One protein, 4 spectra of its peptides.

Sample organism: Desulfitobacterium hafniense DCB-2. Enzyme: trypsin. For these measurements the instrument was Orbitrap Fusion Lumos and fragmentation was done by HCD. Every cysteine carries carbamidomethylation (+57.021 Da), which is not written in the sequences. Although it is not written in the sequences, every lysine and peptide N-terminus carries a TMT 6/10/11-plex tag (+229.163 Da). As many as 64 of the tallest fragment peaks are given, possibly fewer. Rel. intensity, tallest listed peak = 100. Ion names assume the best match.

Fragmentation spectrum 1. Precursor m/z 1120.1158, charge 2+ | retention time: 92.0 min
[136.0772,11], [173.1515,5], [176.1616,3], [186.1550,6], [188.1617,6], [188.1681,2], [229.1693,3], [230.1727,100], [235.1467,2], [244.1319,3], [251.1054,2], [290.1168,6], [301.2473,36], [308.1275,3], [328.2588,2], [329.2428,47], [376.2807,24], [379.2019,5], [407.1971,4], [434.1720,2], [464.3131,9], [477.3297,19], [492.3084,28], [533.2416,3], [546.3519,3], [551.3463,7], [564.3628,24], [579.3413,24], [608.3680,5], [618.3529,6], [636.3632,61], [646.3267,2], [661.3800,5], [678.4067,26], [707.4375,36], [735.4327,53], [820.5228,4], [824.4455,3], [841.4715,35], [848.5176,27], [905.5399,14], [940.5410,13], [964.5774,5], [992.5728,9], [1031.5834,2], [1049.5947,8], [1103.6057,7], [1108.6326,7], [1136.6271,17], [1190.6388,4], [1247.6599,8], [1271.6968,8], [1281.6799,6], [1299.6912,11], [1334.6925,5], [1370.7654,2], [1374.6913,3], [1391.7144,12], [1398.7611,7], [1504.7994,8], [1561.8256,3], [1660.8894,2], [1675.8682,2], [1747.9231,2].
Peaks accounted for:
ion	m/z
y1 +K	376.2807
y2 +T	477.3297
y3 +S	564.3628
y4 +N	678.4067
y5 +Y	841.4715
y6 +V	940.5410
y7 +Y	1103.6057
y8 +S	1190.6388
y9 +G	1247.6599
y10 +S	1334.6925
y11 +G	1391.7144
y12 +L	1504.7994
y14 +GV	1660.8894
y15 +S	1747.9231
b1 +V	329.2428
b2 +Y	492.3084
b3 +S	579.3413
b4 +G	636.3632
b5 +V	735.4327
b6 +L	848.5176
b7 +G	905.5399
b8 +S	992.5728
b9 +G	1049.5947
b10 +S	1136.6271
b11 +Y	1299.6912
b12 +V	1398.7611
b13 +Y	1561.8256
b14 +N	1675.8682
y3-H2O	546.3519
y4-NH3	661.3800
y5-NH3	824.4455
y11-NH3	1374.6913
b4-H2O	618.3529
b9-H2O	1031.5834
b11-H2O	1281.6799
a1	301.2473
a2	464.3131
a3	551.3463
a4	608.3680
a5	707.4375
a6	820.5228
a8	964.5774
a10	1108.6326
a11	1271.6968
a12	1370.7654
int. SGV	244.1319
int. YS	251.1054
int. YSG-H2O	290.1168
int. YSG	308.1275
int. YSGV	407.1971
immonium Y	136.0772
tag ion	230.1727
Likeliest peptide: VYSGVLGSGSYVYNSTK, 99%

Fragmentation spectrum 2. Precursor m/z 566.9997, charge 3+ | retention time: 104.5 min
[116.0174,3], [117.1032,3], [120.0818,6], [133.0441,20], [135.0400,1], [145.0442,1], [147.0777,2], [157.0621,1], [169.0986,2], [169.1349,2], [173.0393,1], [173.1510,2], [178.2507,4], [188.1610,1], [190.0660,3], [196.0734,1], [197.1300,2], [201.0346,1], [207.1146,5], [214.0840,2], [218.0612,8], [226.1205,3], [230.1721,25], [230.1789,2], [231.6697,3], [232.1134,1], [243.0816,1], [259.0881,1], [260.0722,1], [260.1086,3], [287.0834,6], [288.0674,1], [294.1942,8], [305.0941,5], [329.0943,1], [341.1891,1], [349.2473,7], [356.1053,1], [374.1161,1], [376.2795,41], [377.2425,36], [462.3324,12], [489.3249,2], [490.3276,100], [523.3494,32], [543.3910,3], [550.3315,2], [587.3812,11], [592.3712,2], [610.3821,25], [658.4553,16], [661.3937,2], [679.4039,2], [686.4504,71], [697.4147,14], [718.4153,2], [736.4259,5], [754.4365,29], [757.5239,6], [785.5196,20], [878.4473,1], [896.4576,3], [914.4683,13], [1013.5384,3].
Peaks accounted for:
ion	m/z
y1 +K	376.2795
y2 +F	523.3494
y3 +S	610.3821
y4 +S	697.4147
y5 +G	754.4365
y6 +C	914.4683
y7 +V	1013.5384
b1 +F	377.2425
b2 +I	490.3276
b3 +P	587.3812
b4 +V	686.4504
b5 +V	785.5196
y3-H2O	592.3712
y4-H2O	679.4039
y5-H2O	736.4259
y6-H2O	896.4576
a1	349.2473
a2	462.3324
a4	658.4553
a5	757.5239
int. PV-CO	169.1349
int. CG-CO	190.0660
int. PV	197.1300
int. CG	218.0612
int. VC-CO	232.1134
int. VC	260.1086
int. CGS-H2O	287.0834
int. CGS	305.0941
immonium F	120.0818
immonium C(cam)	133.0441
tag ion	230.1721
Likeliest peptide: FIPVVCGSSFK, 99%

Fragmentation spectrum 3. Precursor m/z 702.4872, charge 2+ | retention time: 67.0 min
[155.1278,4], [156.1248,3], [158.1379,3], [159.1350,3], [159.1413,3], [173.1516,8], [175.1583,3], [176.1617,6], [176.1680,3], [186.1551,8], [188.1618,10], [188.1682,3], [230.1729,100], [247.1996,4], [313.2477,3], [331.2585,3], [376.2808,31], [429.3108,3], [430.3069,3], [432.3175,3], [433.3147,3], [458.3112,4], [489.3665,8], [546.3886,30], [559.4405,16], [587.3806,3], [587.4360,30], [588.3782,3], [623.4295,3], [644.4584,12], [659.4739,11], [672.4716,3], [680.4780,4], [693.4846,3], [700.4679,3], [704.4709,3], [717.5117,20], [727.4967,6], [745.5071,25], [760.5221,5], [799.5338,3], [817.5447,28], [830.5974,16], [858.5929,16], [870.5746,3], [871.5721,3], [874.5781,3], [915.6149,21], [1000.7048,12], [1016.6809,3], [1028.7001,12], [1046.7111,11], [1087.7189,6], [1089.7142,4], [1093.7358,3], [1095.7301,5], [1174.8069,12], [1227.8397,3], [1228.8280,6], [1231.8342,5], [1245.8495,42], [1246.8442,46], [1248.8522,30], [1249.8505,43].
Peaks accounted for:
ion	m/z
y1 +K	376.2808
y2 +L	489.3665
y3 +G	546.3886
y4 +I	659.4739
y5 +T	760.5221
y6 +G	817.5447
b1 +K	587.4360
b2 +G	644.4584
b3 +T	745.5071
b4 +I	858.5929
b5 +G	915.6149
b5++	458.3112
b6 +L	1028.7001
y6-H2O	799.5338
b3-H2O	727.4967
a1	559.4405
a3	717.5117
a4	830.5974
a6	1000.7048
precursor-H2O++	693.4846
tag ion	230.1729
Likeliest peptide: KGTIGLK, 99%

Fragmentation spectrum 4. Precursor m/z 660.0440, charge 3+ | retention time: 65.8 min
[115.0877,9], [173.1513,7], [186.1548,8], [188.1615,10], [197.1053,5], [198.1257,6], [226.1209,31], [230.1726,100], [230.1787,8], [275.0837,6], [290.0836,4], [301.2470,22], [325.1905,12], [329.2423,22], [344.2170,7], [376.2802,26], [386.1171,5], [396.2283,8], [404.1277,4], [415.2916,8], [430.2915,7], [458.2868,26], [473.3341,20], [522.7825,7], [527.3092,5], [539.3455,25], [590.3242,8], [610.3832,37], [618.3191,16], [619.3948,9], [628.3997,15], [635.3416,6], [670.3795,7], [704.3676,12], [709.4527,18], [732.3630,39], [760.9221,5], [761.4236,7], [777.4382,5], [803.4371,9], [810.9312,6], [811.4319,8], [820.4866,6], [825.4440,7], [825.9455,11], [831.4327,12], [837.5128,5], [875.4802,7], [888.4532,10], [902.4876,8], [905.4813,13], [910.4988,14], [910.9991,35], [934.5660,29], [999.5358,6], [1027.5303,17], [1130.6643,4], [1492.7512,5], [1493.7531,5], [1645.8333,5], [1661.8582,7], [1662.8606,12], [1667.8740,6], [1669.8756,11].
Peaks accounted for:
ion	m/z
y1 +K	376.2802
y2 +Y	539.3455
y3 +A	610.3832
y4 +V	709.4527
y5 +Q	837.5128
y6 +P	934.5660
y11++	760.9221
y12++ +E	825.4440
b1 +V	329.2423
b2 +E	458.2868
b3 +C	618.3191
b4 +N	732.3630
b5 +V	831.4327
b6 +G	888.4532
b7++ +R	522.7825
b9++ +PQ	635.3416
y5-NH3	820.4866
y8-NH3	1130.6643
b7-NH3	1027.5303
a1	301.2470
a2	430.2915
a3	590.3242
a4	704.3676
a5	803.4371
int. PQ-CO	198.1257
int. PQ	226.1209
int. CN	275.0837
int. EC	290.0836
int. PQV	325.1905
int. ECN-H2O	386.1171
int. PQVA	396.2283
int. ECN	404.1277
tag ion	230.1726
y11++ 13C	761.4236
y12++ 13C	825.9455
Likeliest peptide: VECNVGRPQVAYK, 99%

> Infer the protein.
Elongation factor G (fusA, B8G1W3).

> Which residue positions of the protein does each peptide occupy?
KGTIGLK (246-252), FIPVVCGSSFK (253-263), VYSGVLGSGSYVYNSTK (329-345), VECNVGRPQVAYK (470-482).

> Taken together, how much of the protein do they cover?
The peptides cover 48 of the 692 residues, i.e. 7%.